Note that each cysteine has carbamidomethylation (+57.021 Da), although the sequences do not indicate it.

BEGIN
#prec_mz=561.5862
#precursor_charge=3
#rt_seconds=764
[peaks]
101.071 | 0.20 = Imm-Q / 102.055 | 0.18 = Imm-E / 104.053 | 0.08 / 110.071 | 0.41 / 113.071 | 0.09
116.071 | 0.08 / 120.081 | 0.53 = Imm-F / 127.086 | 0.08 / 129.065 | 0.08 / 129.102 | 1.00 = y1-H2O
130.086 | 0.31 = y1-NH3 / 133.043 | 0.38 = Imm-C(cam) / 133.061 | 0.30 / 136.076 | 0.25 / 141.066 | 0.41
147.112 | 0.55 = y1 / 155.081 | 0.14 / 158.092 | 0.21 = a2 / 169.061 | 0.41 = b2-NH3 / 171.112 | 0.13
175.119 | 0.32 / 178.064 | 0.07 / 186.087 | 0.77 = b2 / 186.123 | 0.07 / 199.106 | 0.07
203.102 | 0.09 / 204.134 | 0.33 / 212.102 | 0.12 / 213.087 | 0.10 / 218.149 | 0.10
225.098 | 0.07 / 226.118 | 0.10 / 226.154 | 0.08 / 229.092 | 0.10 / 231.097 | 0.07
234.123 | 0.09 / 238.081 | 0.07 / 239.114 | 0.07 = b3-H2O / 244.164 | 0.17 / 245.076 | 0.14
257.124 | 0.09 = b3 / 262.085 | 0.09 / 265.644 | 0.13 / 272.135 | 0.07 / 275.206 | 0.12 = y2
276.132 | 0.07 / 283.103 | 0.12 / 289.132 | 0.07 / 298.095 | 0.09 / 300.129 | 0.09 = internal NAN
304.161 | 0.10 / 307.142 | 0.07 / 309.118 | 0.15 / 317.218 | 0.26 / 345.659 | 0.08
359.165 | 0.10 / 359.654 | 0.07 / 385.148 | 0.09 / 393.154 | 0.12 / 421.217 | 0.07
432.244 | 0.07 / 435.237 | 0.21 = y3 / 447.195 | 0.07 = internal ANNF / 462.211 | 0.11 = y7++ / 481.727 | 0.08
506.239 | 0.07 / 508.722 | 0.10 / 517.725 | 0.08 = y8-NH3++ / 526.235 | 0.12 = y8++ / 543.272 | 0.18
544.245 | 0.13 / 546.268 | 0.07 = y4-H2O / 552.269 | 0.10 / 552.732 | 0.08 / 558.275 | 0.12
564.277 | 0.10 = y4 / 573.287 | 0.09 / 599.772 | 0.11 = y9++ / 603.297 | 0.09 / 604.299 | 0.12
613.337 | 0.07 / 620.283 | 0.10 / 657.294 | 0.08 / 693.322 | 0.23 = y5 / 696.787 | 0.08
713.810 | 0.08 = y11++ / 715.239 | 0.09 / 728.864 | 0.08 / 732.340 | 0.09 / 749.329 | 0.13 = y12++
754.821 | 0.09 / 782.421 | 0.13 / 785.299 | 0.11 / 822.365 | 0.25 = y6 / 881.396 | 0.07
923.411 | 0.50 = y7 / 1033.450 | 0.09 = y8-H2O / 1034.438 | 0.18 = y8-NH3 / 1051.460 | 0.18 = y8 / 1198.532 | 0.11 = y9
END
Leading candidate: ANANNFQTEEECKK
Conf.: very high
Other possibilities: none in contention
Elemental formula: C68H107N21O27S
Theoretical neutral mass: 1681.7366 Da
Error: +0.1 ppm
Bonds covered: 11 of 13

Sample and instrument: organism=Actinia fragacea. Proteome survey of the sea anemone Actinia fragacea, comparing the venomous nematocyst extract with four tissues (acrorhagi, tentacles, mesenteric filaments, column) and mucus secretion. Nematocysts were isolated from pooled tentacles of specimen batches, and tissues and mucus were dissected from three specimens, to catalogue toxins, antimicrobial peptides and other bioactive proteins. The sample: extract: SDT buffer protein extract, trypsin digest. Protein cleavage by trypsin. The mass spectrometer was Q Exactive HF.